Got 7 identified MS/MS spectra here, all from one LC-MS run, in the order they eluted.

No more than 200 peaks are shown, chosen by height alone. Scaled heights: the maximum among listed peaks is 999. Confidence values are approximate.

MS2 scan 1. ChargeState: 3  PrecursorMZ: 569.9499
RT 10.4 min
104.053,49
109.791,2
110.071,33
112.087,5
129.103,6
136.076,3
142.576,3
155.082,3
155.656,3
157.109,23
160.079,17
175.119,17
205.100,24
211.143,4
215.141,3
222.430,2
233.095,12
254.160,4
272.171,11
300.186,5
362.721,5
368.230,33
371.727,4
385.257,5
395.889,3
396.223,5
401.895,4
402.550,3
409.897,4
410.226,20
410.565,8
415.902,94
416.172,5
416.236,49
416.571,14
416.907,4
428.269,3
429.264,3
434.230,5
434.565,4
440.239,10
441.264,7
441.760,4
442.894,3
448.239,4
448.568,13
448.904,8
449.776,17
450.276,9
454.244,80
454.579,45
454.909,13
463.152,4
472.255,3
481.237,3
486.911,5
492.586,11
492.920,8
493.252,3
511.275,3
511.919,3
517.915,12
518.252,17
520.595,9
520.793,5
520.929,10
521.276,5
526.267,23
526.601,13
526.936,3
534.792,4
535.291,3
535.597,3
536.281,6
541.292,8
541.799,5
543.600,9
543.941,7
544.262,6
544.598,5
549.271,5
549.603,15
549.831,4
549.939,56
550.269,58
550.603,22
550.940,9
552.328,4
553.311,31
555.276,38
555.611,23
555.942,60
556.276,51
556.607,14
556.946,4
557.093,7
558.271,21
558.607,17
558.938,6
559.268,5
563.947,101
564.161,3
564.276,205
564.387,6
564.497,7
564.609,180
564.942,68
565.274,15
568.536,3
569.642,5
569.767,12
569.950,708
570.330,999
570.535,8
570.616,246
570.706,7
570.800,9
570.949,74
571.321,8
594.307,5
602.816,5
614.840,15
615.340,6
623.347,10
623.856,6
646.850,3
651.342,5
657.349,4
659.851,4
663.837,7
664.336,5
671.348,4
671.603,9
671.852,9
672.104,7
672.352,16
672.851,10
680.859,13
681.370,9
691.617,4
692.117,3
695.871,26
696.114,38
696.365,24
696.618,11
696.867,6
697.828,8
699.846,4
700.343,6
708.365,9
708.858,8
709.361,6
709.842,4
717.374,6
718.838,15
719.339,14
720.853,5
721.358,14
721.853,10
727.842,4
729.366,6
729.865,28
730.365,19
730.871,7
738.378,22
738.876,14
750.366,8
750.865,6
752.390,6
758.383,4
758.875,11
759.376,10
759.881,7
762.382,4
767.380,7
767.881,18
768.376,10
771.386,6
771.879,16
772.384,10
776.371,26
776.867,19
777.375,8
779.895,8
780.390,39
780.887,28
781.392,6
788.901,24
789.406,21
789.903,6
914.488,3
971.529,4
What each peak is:
| m/z | ion |
|---|---|
| 175.119 | y(1) |
| 272.171 | y(2) |
| 428.269 | y(3) |
| 371.727 | y(6)(2+) |
| 449.776 | y(7)(2+) |
| 623.347 | y(10)(2+) |
| 680.859 | y(11)(2+) |
| 454.244 | y(11)(3+) |
| 738.378 | y(12)(2+) |
| 492.586 | y(12)(3+) |
| 788.901 | y(13)(2+) |
| 526.267 | y(13)(3+) |
| 233.095 | b(2) |
| 463.152 | b(4) |
| 718.838 | b(12)(2+) |
| 157.109 | y(1)-18 |
| 254.160 | y(2)-18 |
| 362.721 | y(6)-18(2+) |
| 441.264 | y(7)-17(2+) |
| 614.840 | y(10)-17(2+) |
| 671.852 | y(11)-18(2+) |
| 672.352 | y(11)-17(2+) |
| 729.366 | y(12)-18(2+) |
| 729.865 | y(12)-17(2+) |
| 779.895 | y(13)-18(2+) |
| 780.390 | y(13)-17(2+) |
| 205.100 | a(2) |
| 563.947 | parent-18(3+) |
| 564.276 | parent-17(3+) |
| 569.950 | parent(3+) |
| 104.053 | immonium M |
| 112.087 | immonium R-17 |
| 450.276 | y(7)(2+)+i |
| 454.579 | y(11)(3+)+i |
| 492.920 | y(12)(3+)+i |
| 493.252 | y(12)(3+)+2i |
| 526.601 | y(13)(3+)+i |
| 526.936 | y(13)(3+)+2i |
| 564.609 | parent-17(3+)+i |
| 564.942 | parent-17(3+)+2i |
| 565.274 | parent-17(3+)+3i |
| 615.340 | y(10)-17(2+)+i |
| 672.851 | y(11)-17(2+)+i |
| 719.339 | b(12)(2+)+i |
| 730.365 | y(12)-17(2+)+i |
| 730.871 | y(12)-17(2+)+2i |
| 738.876 | y(12)(2+)+i |
| 780.887 | y(13)-17(2+)+i |
| 781.392 | y(13)-17(2+)+2i |
| 789.406 | y(13)(2+)+i |
| 789.903 | y(13)(2+)+2i |
Match: MTDDFAERTGRRPR
Certainty: very strong
Calculated monoisotopic mass: 1706.8271 Da; Precursor error: +0.5 ppm; Cleavages seen: 9 of 13; Taxon: Akkermansia muciniphila; Order taken from the database: F5-E7, T9-R11

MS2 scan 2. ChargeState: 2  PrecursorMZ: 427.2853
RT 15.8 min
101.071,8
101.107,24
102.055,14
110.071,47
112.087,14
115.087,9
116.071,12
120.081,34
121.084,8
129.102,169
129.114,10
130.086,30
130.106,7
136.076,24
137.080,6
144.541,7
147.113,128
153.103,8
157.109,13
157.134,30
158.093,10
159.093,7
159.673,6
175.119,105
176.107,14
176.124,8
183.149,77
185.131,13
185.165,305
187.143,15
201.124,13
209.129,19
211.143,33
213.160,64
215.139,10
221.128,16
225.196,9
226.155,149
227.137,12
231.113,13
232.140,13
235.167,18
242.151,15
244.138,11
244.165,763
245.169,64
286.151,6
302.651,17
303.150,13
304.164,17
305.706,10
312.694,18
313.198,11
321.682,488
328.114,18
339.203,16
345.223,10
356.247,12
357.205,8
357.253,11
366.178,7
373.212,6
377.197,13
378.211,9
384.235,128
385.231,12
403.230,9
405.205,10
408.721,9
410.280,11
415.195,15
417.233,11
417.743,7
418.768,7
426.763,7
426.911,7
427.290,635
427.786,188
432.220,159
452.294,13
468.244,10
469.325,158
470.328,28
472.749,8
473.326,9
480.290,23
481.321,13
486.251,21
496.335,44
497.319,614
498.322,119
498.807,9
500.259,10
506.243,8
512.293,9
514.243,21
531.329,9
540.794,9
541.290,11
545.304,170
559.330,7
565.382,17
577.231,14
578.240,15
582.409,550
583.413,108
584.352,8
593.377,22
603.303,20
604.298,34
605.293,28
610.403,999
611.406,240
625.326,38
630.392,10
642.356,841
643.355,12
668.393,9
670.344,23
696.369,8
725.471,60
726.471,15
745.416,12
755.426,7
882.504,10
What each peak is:
| m/z | ion |
|---|---|
| 147.113 | y(1) |
| 244.165 | y(2) |
| 384.235 | b(3) |
| 497.319 | b(4) |
| 610.403 | b(5) |
| 305.706 | b(5)(2+) |
| 129.102 | y(1)-18 |
| 130.086 | y(1)-17 |
| 226.155 | y(2)-18 |
| 227.137 | y(2)-17 |
| 480.290 | b(4)-17 |
| 593.377 | b(5)-17 |
| 345.223 | b(6)-18(2+) |
| 129.114 | a(1) |
| 469.325 | a(4) |
| 582.409 | a(5) |
| 418.768 | parent-17(2+) |
| 101.107 | immonium K |
| 112.087 | immonium R-17 |
| 130.106 | y(1)-18+i |
| 245.169 | y(2)+i |
| 470.328 | a(4)+i |
| 498.322 | b(4)+i |
| 583.413 | a(5)+i |
| 611.406 | b(5)+i |
Match: RLNIIPK
Certainty: strong
Calculated monoisotopic mass: 852.5545 Da; Precursor error: +1.8 ppm; Cleavages seen: 4 of 6; Taxon: Akkermansia muciniphila; Order taken from the database: R1-N3

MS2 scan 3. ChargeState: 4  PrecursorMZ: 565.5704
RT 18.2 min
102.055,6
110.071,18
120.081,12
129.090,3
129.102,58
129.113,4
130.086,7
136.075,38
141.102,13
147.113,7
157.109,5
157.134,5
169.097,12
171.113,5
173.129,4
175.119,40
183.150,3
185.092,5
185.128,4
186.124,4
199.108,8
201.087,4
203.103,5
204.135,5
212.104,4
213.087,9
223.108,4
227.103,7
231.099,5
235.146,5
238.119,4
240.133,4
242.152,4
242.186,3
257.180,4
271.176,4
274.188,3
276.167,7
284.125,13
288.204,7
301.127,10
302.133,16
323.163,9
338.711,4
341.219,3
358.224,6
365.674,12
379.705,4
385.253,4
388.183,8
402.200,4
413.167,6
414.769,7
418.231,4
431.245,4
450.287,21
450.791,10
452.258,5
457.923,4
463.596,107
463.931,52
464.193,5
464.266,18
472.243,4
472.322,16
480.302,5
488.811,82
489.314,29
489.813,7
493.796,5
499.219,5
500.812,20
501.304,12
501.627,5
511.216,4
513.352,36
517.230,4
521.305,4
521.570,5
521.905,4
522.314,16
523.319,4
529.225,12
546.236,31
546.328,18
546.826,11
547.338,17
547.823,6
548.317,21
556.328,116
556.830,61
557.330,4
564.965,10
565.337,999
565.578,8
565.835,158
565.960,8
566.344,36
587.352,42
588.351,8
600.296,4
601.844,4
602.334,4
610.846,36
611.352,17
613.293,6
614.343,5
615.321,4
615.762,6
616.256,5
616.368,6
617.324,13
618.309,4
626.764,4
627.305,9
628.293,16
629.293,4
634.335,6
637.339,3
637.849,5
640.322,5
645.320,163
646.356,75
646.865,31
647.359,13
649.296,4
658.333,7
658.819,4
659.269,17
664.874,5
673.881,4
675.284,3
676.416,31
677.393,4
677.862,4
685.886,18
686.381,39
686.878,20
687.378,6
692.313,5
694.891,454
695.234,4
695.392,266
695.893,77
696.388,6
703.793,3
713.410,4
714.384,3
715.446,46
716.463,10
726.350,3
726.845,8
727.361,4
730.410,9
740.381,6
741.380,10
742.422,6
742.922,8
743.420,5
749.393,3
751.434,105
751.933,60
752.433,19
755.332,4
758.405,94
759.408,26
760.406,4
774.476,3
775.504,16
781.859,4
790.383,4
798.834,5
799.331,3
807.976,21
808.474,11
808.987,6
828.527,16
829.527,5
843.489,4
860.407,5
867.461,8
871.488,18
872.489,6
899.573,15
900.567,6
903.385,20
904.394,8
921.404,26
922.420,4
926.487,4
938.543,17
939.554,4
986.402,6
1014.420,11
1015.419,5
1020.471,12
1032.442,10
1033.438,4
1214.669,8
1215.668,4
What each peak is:
| m/z | ion |
|---|---|
| 175.119 | y(1) |
| 288.204 | y(2) |
| 522.314 | y(4) |
| 488.811 | y(8)(2+) |
| 546.328 | y(9)(2+) |
| 610.846 | y(10)(2+) |
| 431.245 | y(11)(3+) |
| 694.891 | y(12)(2+) |
| 463.596 | y(12)(3+) |
| 751.434 | y(13)(2+) |
| 807.976 | y(14)(2+) |
| 645.320 | b(6) |
| 323.163 | b(6)(2+) |
| 758.405 | b(7) |
| 379.705 | b(7)(2+) |
| 871.488 | b(8) |
| 157.109 | y(1)-18 |
| 271.176 | y(2)-17 |
| 774.476 | y(6)-17 |
| 480.302 | y(8)-17(2+) |
| 601.844 | y(10)-18(2+) |
| 602.334 | y(10)-17(2+) |
| 637.849 | y(11)-17(2+) |
| 685.886 | y(12)-18(2+) |
| 686.381 | y(12)-17(2+) |
| 742.422 | y(13)-18(2+) |
| 742.922 | y(13)-17(2+) |
| 240.133 | b(2)-18 |
| 529.225 | b(5)-17 |
| 627.305 | b(6)-18 |
| 628.293 | b(6)-17 |
| 741.380 | b(7)-17 |
| 617.324 | a(6) |
| 730.410 | a(7) |
| 843.489 | a(8) |
| 141.102 | internal PA-28 |
| 169.097 | internal PA |
| 186.124 | internal GK |
| 201.087 | internal AE |
| 242.186 | internal KL |
| 388.183 | internal SSNV |
| 413.167 | internal PAED |
| 102.055 | immonium E |
| 110.071 | immonium H |
| 129.113 | immonium R |
| 463.931 | y(12)(3+)+i |
| 464.266 | y(12)(3+)+2i |
| 489.314 | y(8)(2+)+i |
| 489.813 | y(8)(2+)+2i |
| 523.319 | y(4)+i |
| 546.826 | y(9)(2+)+i |
| 611.352 | y(10)(2+)+i |
| 629.293 | b(6)-17+i |
| 686.878 | y(12)-17(2+)+i |
| 687.378 | y(12)-17(2+)+2i |
| 695.392 | y(12)(2+)+i |
| 695.893 | y(12)(2+)+2i |
| 696.388 | y(12)(2+)+3i |
| 743.420 | y(13)-17(2+)+i |
| 751.933 | y(13)(2+)+i |
| 752.433 | y(13)(2+)+2i |
| 759.408 | b(7)+i |
| 760.406 | b(7)+2i |
| 808.474 | y(14)(2+)+i |
| 872.489 | b(8)+i |
Match: KESSNVILPAEDGKLRPHLR
Certainty: very strong
Calculated monoisotopic mass: 2258.2495 Da; Precursor error: +1.3 ppm; Cleavages seen: 10 of 19; Taxon: Akkermansia muciniphila; Order taken from the database: K1-V6, G13-R16, P17-H18
Probable co-eluting peptide: TDRDNGVYVYPLRK/3 at m/z 565.97, with y(1) 147.113, y(4) 513.352, b(6) 659.269, y(5) 676.416, b(8) 921.404, y(7) 938.543, b(9) 1020.471

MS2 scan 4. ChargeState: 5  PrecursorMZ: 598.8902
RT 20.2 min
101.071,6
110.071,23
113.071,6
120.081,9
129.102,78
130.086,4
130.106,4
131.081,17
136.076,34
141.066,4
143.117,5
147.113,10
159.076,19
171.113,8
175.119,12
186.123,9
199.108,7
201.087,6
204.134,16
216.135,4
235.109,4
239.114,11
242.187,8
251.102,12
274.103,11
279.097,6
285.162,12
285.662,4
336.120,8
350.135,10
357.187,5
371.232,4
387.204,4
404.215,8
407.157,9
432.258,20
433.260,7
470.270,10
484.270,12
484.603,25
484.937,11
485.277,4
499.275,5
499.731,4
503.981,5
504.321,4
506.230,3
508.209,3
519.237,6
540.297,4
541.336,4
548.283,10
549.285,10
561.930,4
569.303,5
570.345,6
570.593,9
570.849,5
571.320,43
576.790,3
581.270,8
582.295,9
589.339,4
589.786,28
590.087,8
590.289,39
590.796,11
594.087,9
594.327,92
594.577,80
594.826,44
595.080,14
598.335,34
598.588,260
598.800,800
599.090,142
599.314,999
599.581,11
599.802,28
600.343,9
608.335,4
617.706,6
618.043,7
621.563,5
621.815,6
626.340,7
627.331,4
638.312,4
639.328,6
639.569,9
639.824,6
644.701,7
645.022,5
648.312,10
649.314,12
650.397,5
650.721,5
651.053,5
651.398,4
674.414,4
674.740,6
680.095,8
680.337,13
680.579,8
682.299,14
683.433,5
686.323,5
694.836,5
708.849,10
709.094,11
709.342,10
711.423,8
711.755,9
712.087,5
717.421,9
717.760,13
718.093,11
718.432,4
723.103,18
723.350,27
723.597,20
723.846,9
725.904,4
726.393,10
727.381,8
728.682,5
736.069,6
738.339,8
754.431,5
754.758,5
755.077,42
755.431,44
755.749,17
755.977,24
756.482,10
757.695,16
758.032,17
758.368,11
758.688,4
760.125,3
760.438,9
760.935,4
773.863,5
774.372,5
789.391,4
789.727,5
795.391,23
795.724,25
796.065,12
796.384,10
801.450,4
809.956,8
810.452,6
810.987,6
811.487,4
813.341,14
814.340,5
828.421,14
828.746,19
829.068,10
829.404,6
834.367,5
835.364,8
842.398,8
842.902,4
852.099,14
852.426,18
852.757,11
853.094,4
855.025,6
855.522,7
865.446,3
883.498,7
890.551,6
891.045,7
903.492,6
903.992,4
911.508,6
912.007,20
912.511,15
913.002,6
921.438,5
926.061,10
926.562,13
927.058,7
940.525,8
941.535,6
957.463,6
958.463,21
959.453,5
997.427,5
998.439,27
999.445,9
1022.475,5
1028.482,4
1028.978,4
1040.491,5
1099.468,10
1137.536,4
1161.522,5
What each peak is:
| m/z | ion |
|---|---|
| 147.113 | y(1) |
| 204.134 | y(2) |
| 404.215 | y(4) |
| 519.237 | y(5) |
| 682.299 | y(6) |
| 813.341 | y(7) |
| 499.731 | y(9)(2+) |
| 1161.522 | y(10) |
| 581.270 | y(10)(2+) |
| 694.836 | y(12)(2+) |
| 738.339 | y(13)(2+) |
| 773.863 | y(14)(2+) |
| 842.398 | y(15)(2+) |
| 561.930 | y(15)(3+) |
| 1028.482 | y(18)(2+) |
| 728.682 | y(19)(3+) |
| 757.695 | y(20)(3+) |
| 795.391 | y(21)(3+) |
| 828.421 | y(22)(3+) |
| 852.099 | y(23)(3+) |
| 159.076 | b(2) |
| 274.103 | b(3) |
| 508.209 | b(5) |
| 129.102 | y(1)-18 |
| 130.086 | y(1)-17 |
| 186.123 | y(2)-18 |
| 686.323 | y(12)-17(2+) |
| 141.066 | b(2)-18 |
| 789.391 | b(8)-18 |
| 131.081 | a(2) |
| 110.071 | immonium H |
| 136.076 | immonium Y |
| 130.106 | y(1)-18+i |
| 758.032 | y(20)(3+)+i |
| 758.368 | y(20)(3+)+2i |
| 795.724 | y(21)(3+)+i |
| 796.065 | y(21)(3+)+2i |
| 814.340 | y(7)+i |
| 842.902 | y(15)(2+)+i |
| 852.426 | y(23)(3+)+i |
| 852.757 | y(23)(3+)+2i |
| 853.094 | y(23)(3+)+3i |
| 1028.978 | y(18)(2+)+i |
Match: TGDYAVISKKEDHASNLYGKMYDAEGK
Certainty: very strong
Calculated monoisotopic mass: 2989.4128 Da; Precursor error: +0.6 ppm; Cleavages seen: 20 of 26; Taxon: Akkermansia muciniphila; Order taken from the database: T1-G2, K10-D12, N16-L17, G19-K20, A24-E25

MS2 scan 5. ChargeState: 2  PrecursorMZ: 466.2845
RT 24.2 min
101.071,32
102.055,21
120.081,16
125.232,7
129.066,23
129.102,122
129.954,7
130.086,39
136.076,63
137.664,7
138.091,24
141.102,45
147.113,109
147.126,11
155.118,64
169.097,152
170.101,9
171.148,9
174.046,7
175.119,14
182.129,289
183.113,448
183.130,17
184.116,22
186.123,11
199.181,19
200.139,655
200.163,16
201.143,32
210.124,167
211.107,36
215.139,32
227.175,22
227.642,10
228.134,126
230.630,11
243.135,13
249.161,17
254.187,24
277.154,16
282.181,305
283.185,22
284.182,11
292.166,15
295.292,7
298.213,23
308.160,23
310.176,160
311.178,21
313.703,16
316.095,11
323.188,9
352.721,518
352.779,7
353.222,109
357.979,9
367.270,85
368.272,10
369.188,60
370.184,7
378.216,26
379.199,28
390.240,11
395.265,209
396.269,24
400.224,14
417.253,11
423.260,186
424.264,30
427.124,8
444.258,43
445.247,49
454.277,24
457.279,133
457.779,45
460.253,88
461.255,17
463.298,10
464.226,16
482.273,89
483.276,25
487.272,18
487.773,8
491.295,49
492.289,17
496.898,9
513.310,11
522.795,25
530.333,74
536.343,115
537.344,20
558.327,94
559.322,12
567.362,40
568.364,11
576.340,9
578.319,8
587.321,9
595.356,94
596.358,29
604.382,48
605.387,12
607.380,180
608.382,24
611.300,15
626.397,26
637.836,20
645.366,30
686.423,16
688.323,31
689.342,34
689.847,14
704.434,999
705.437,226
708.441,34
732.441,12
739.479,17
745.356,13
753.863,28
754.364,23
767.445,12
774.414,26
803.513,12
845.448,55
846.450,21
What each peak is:
| m/z | ion |
|---|---|
| 147.113 | y(1) |
| 310.176 | y(2) |
| 423.260 | y(3) |
| 536.343 | y(4) |
| 607.380 | y(5) |
| 704.434 | y(6) |
| 352.721 | y(6)(2+) |
| 228.134 | b(2) |
| 129.102 | y(1)-18 |
| 130.086 | y(1)-17 |
| 292.166 | y(2)-18 |
| 210.124 | b(2)-18 |
| 211.107 | b(2)-17 |
| 308.160 | b(3)-17 |
| 378.216 | b(4)-18 |
| 379.199 | b(4)-17 |
| 491.295 | b(5)-18 |
| 604.382 | b(6)-18 |
| 767.445 | b(7)-18 |
| 101.071 | a(1) |
| 200.139 | a(2) |
| 457.279 | parent-18(2+) |
| 141.102 | internal PA-28 |
| 169.097 | internal PA |
| 199.181 | internal IL-28 |
| 227.175 | internal IL |
| 249.161 | internal LY-28 |
| 277.154 | internal LY |
| 282.181 | internal PAI |
| 298.213 | internal AIL |
| 390.240 | internal ILY |
| 395.265 | internal PAIL |
| 558.327 | internal PAILY |
| 136.076 | immonium Y |
| 170.101 | internal PA+i |
| 201.143 | a(2)+i |
| 283.185 | internal PAI+i |
| 311.178 | y(2)+i |
| 353.222 | y(6)(2+)+i |
| 396.269 | internal PAIL+i |
| 424.264 | y(3)+i |
| 457.779 | parent-18(2+)+i |
| 537.344 | y(4)+i |
| 605.387 | b(6)-18+i |
| 608.382 | y(5)+i |
| 705.437 | y(6)+i |
Match: QVPAILYK
Certainty: very strong
Calculated monoisotopic mass: 930.5539 Da; Precursor error: +0.6 ppm; Cleavages seen: 6 of 7; Taxon: Akkermansia muciniphila; Order taken from the database: Q1-V2
Probable co-eluting peptide: PRDIIILECTEAKAEGKPTSR/5 at m/z 466.25, with y(1) 175.119, b(3) 369.188, y(4) 460.253, b(4) 482.273, b(5) 595.356, y(6) 645.366, b(6) 708.441, y(7) 774.414, y(8) 845.448

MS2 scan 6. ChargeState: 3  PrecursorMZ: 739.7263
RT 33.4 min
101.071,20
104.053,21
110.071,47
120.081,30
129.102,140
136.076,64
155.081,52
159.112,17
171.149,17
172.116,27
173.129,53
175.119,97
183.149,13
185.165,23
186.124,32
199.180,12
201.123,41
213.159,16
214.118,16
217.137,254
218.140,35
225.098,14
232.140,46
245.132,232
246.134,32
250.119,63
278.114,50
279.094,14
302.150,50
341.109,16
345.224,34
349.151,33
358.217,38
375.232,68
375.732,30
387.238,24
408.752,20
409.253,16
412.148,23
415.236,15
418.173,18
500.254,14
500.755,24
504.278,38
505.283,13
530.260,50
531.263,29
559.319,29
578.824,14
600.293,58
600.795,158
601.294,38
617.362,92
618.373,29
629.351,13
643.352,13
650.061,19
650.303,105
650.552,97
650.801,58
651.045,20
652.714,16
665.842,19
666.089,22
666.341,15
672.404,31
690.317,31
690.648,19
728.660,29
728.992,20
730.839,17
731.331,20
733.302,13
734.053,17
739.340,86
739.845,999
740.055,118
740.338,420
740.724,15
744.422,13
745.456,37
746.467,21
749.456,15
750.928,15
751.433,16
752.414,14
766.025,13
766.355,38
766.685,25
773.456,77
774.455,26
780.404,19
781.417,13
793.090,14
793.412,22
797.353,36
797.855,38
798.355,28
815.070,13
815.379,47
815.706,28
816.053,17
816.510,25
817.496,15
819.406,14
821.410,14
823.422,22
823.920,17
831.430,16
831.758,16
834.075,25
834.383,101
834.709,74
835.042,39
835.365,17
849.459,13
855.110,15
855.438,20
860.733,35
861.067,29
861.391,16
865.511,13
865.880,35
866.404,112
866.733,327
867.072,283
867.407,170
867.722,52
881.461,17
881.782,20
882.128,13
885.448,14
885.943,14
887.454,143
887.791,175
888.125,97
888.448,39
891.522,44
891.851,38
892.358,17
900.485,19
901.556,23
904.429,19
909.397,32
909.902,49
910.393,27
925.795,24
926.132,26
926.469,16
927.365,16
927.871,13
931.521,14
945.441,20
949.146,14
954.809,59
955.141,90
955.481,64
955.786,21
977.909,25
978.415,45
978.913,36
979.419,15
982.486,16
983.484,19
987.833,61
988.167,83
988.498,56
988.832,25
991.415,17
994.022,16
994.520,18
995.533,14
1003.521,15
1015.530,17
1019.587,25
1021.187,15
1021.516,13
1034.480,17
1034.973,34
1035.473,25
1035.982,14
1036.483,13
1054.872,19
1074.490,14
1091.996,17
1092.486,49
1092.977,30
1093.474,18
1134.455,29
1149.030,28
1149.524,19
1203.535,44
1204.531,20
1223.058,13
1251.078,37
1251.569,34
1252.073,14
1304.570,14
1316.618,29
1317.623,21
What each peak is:
| m/z | ion |
|---|---|
| 175.119 | y(1) |
| 232.140 | y(2) |
| 559.319 | y(5) |
| 672.404 | y(6) |
| 773.456 | y(7) |
| 901.556 | y(8) |
| 213.159 | b(2) |
| 945.441 | b(9) |
| 1074.490 | b(10) |
| 1203.535 | b(11) |
| 1316.618 | b(12) |
| 650.303 | b(12)-17(2+) |
| 821.410 | b(15)-17(2+) |
| 185.165 | a(2) |
| 734.053 | parent-17(3+) |
| 104.053 | immonium M |
| 650.801 | b(12)-17(2+)+i |
| 774.455 | y(7)+i |
| 1204.531 | b(11)+i |
| 1317.623 | b(12)+i |
Match: VISGRDMADEELKTLIVDGR
Certainty: strong
Calculated monoisotopic mass: 2216.1471 Da; Precursor error: +4.5 ppm; Cleavages seen: 10 of 19; Taxon: Akkermansia muciniphila; Order taken from the database: V1-I2, S3-D9, I16-D18
Probable co-eluting peptide: MLLPGFIDIHSHGAGGCDTCDAKLESLR/4 at m/z 739.86, with b(2) 245.132, b(3) 358.217, y(3) 375.232, y(4) 504.278, y(5) 617.362, y(6) 745.456, y(8) 931.521

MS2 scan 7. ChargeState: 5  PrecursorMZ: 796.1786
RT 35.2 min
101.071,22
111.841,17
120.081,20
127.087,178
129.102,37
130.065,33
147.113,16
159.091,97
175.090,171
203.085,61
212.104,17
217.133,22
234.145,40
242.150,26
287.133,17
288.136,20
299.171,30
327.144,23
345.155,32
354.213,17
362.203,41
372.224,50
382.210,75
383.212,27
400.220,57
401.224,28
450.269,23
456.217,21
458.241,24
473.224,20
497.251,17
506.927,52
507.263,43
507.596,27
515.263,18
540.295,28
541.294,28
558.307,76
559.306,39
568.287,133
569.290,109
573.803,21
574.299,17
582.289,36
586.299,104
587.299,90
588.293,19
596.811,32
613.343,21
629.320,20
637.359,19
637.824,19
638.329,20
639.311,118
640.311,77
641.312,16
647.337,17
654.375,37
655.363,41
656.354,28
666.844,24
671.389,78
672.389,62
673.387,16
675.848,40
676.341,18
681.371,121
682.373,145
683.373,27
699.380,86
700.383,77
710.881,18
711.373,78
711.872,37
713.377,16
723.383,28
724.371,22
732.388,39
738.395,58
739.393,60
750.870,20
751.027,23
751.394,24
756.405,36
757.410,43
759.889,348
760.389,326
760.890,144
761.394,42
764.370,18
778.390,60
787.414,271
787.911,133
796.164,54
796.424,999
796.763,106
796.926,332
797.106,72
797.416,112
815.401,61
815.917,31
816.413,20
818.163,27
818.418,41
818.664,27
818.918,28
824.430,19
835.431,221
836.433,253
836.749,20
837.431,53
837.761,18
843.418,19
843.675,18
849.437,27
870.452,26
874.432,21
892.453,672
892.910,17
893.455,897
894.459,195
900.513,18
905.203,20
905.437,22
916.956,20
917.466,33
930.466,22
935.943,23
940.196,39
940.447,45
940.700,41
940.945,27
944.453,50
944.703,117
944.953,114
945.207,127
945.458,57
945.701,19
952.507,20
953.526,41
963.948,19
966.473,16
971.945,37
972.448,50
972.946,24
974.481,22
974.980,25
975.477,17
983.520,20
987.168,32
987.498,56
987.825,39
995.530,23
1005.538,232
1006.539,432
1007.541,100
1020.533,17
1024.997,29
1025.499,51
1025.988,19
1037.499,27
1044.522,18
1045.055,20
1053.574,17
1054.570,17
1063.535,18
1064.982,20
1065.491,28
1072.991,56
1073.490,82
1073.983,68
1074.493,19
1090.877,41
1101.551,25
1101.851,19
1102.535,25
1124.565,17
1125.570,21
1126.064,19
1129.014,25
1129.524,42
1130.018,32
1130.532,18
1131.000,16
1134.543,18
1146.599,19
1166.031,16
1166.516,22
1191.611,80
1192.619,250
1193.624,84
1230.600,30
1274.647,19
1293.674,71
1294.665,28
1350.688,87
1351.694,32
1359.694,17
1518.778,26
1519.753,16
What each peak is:
| m/z | ion |
|---|---|
| 147.113 | y(1) |
| 613.343 | y(6) |
| 870.452 | y(8) |
| 983.520 | y(9) |
| 1146.599 | y(10) |
| 573.803 | y(10)(2+) |
| 1274.647 | y(11) |
| 637.824 | y(11)(2+) |
| 711.373 | y(12)(2+) |
| 1518.778 | y(13) |
| 759.889 | y(13)(2+) |
| 506.927 | y(13)(3+) |
| 916.956 | y(15)(2+) |
| 974.481 | y(16)(2+) |
| 1024.997 | y(17)(2+) |
| 1134.543 | y(29)(3+) |
| 203.085 | b(2) |
| 1072.991 | b(20)(2+) |
| 1166.031 | b(21)(2+) |
| 129.102 | y(1)-18 |
| 723.383 | y(7)-18 |
| 724.371 | y(7)-17 |
| 362.203 | y(7)-18(2+) |
| 629.320 | y(11)-17(2+) |
| 815.401 | y(14)-17(2+) |
| 175.090 | a(2) |
| 101.071 | immonium Q |
| 120.081 | immonium F |
| 159.091 | immonium W |
| 507.263 | y(13)(3+)+i |
| 507.596 | y(13)(3+)+2i |
| 574.299 | y(10)(2+)+i |
| 638.329 | y(11)(2+)+i |
| 711.872 | y(12)(2+)+i |
| 760.389 | y(13)(2+)+i |
| 760.890 | y(13)(2+)+2i |
| 761.394 | y(13)(2+)+3i |
| 974.980 | y(16)(2+)+i |
| 975.477 | y(16)(2+)+2i |
| 1025.499 | y(17)(2+)+i |
| 1073.490 | b(20)(2+)+i |
| 1073.983 | b(20)(2+)+2i |
| 1074.493 | b(20)(2+)+3i |
Match: AMGTTNVDSSRFKDSMSITDWQPFQYLEQHGSKGK
Certainty: strong
Calculated monoisotopic mass: 3975.8520 Da; Precursor error: +1.2 ppm; Cleavages seen: 14 of 34; Taxon: Akkermansia muciniphila; Order taken from the database: A1-M2, G3-N6, V7-I18, E28-Q29, H30-G34
Probable co-eluting peptide: AGIGTWLGPVGGYGASK/2 at m/z 795.92, with y(2) 234.145, b(3) 242.150, b(4) 299.171, b(5) 400.220, y(6) 582.289, b(6) 586.299, y(7) 639.311, b(7) 699.380, b(8) 756.405, y(9) 835.431, y(10) 892.453, y(11) 1005.538

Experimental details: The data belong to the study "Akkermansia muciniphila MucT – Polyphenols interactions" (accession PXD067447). Source organism: Akkermansia muciniphila ATCC BAA-835. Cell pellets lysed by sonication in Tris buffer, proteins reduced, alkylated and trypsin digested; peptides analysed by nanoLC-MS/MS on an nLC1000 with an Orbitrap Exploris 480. Sample conditions: strain: MucT (ATCC BAA-835); material: cells; medium: basal medium; treatment: vehicle control; time: 21 h. Enzymatic digestion was performed using trypsin. MS2 spectra: HCD, acquired on Orbitrap Exploris 480.